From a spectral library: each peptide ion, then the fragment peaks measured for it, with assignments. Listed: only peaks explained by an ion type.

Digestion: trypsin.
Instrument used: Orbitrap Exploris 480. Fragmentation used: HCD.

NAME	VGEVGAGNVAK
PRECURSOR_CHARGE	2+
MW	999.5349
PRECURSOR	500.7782
             Peak               m/z    norm. int. [%]             label
                1           102.056                15        immonium E
                2           129.103                11               a2+
                3           147.114                 7               y1+
                4           157.098                33               b2+
                5           187.072                11           int. GE
                6           201.125                 6           y2-NH3+
                7           218.150                 8               y2+
                8           229.121                 3           int. EV
                9           258.147                38               a3+
               10           286.142                56               b3+
               11           317.221                 3               y3+
               12           357.217                 6               a4+
               13           385.210                 3               b4+
               14           451.243                 8             y10++
               15           488.285                19               y5+
               16           559.322                12               y6+
               17           599.321                 3           y7-NH3+
               18           616.345               100               y7+
               19           715.414                43               y8+
               20           844.456                 9               y9+
               21           883.472                 4          y10-H2O+
               22           884.459                 3          y10-NH3+
               23           901.479                47              y10+
P(correct): 99%

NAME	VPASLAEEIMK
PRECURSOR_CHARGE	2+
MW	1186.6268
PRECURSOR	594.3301
             Peak               m/z    norm. int. [%]             label
                1           102.056                 4        immonium E
                2           104.054                 4        immonium M
                3           129.103                 9           y1-H2O+
                4           130.087                 6           y1-NH3+
                5           141.103                22        int. PA-CO
                6           147.114                15               y1+
                7           169.098                31           int. PA
                8           169.134                19               a2+
                9           197.130                20               b2+
               10           256.130                14          int. PAS
               11           268.167                 6               b3+
               12           278.155                14               y2+
               13           330.132                 5          int. AEE
               14           369.217                 5         int. PASL
               15           391.240                 9               y3+
               16           443.216                 5         int. LAEE
               17           520.285                 7               y4+
               18           535.784                19         y10-H2O++
               19           544.790               100             y10++
               20           649.325                11               y5+
               21           720.364                32               y6+
               22           797.411                 5               b8+
               23           833.448                18               y7+
               24           920.481                63               y8+
               25           991.519                66               y9+
               26          1088.574                19              y10+
P(correct): 90%